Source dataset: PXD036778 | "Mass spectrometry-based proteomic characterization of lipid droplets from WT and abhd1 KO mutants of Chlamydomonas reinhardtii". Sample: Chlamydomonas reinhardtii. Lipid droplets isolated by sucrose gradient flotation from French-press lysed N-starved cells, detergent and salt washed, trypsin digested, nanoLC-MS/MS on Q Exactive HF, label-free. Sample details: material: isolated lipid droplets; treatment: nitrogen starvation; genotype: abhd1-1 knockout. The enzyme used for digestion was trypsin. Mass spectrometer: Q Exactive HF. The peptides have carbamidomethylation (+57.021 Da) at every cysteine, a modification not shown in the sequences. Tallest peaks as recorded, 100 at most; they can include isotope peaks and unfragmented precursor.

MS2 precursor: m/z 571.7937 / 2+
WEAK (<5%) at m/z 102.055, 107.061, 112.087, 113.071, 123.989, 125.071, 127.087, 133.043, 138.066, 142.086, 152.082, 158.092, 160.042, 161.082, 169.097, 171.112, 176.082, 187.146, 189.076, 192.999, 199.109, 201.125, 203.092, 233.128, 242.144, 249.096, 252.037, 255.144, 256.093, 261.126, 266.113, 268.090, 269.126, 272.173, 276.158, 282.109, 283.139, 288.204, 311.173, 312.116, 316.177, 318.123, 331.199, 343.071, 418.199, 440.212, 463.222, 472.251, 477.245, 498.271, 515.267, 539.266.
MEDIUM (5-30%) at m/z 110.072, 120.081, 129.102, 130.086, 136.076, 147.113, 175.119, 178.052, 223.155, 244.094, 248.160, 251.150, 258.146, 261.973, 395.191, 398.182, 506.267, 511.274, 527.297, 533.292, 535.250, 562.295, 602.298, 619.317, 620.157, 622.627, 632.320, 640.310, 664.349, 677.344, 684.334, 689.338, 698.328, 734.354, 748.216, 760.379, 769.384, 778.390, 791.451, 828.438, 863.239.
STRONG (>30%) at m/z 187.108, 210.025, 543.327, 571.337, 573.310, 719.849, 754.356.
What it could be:
1. HIM(ox)IENIEK [0.90]
Mods: oxidation on M3
Molecular formula: C49H83N13O16S
Calculated mass: 1141.5801 Da
Explained intensity: 17%
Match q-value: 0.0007
Source protein: R-SNARE protein, VAMP71-family (CHLRE_06g278172v5, A0A2K3DP36)
Organism: Chlamydomonas reinhardtii
Order not fixed by the main ion series: H1-I2
Peak annotations: imm E = 102.055 | imm H = 110.072 | y1-H2O = 129.102 | y1-NH3 = 130.086 | y1 = 147.113 | a2 = 223.155 | b2 = 251.150 | y2-H2O = 258.146 | y2 = 276.158 | b3 = 398.182 | b4 = 511.274 | y5 = 632.320 | b5 = 640.310 | b6 = 754.356